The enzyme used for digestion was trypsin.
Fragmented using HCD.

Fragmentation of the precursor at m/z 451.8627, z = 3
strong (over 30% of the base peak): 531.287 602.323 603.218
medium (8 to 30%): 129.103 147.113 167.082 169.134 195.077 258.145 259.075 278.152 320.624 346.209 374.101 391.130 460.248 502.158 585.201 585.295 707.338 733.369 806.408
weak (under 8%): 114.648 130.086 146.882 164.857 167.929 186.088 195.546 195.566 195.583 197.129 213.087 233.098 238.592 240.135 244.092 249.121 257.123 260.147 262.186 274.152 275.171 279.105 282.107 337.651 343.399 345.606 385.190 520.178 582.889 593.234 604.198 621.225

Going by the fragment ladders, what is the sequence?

The precursor's neutral mass is 1352.566 Da, given m/z 451.8627 and charge 3+.

y series, reading in from the C-terminus, initial value water plus a proton (19.018):
y1 147.113: +128.095 = K
y2 275.171: +128.058 = Q
y3 346.209: +71.038 = A
y4 460.248: +114.039 = N
y5 531.287: +71.039 = A
y6 602.323: +71.036 = A
y7 733.369: +131.046 = M
The whole peptide (MH+) lies 620.20 above the last y ion, matching residues not identified by this step

Take a proton (1.007) as the start and read the b series from the N-terminus:
b? 520.178: +519.171 = residues not identified by this step
b? 621.225: +101.047 = T

These steps get as far as {519.171}TMAANAQK, leaving the gaps open.

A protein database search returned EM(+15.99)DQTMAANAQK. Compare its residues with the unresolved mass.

519.171 = EM(+15.99)DQ (calculated 519.164)
Its calculated mass is 1352.570 Da, and the precursor gives 1352.566.

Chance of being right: 99%
Matched peaks:
mz,ion
129.103,y1-H2O
130.086,y1-NH3
147.113,y1
186.088,int AN
213.087,b2-CH4SO
233.098,int TM
244.092,int DQ
257.123,int AAN
258.145,y2-NH3
259.075,b2-H2O
275.171,y2
346.209,y3
374.101,b3-H2O
391.130,int M(+15.99)DQ
460.248,y4
502.158,b4-H2O
520.178,b4
531.287,y5
585.295,y6-NH3
602.323,y6
603.218,b5-H2O
604.198,b5-NH3
621.225,b5
733.369,y7